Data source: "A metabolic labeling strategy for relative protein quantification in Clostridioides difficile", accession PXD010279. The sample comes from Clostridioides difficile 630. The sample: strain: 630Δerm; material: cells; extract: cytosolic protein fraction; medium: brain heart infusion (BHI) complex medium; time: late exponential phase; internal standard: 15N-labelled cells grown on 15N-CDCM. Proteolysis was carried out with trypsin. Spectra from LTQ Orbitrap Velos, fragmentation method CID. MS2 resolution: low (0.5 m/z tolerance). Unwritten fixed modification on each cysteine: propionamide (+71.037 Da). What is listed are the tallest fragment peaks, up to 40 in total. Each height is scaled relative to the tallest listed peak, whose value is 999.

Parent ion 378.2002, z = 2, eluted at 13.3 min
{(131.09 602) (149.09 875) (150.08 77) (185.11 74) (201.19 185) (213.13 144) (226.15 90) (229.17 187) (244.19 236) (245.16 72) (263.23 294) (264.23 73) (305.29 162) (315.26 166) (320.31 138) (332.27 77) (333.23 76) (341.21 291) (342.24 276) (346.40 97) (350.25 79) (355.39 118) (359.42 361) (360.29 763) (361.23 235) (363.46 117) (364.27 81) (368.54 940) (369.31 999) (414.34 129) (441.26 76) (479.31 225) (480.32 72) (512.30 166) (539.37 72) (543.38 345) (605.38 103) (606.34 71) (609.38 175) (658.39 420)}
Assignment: PDEVAPK
How sure: 0.99
Other contenders: none
Calculated mass: 754.3861 Da; Error: -0.4 ppm; Share of listed intensity explained: 34%; Cleavages seen: 6 of 6; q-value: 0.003; Protein match: Pyruvate:ferredoxin oxidoreductase (pfo, Q183B6); Position in protein: 784-790; Termini: one end was not made by the enzyme; Stretches of unproven order: none
Fragment ions:
{(131.09 602)(?) (149.09 875)(?) (150.08 77)(?) (185.11 74)(a2) (201.19 185)(?) (213.13 144)(b2) (226.15 90)(y2-18) (229.17 187)(?) (244.19 236)(y2) (245.16 72)(?) (263.23 294)(?) (264.23 73)(?) (305.29 162)(?) (315.26 166)(y3) (320.31 138)(?) (332.27 77)(?) (333.23 76)(?) (341.21 291)(?) (342.24 276)(b3) (346.40 97)(?) (350.25 79)(?) (355.39 118)(?) (359.42 361)(?) (360.29 763)(?) (361.23 235)(?) (363.46 117)(?) (364.27 81)(?) (368.54 940)(?) (369.31 999)(prec-18(2+)) (414.34 129)(y4) (441.26 76)(b4) (479.31 225)(?) (480.32 72)(?) (512.30 166)(b5) (539.37 72)(?) (543.38 345)(y5) (605.38 103)(?) (606.34 71)(?) (609.38 175)(b6) (658.39 420)(y6)}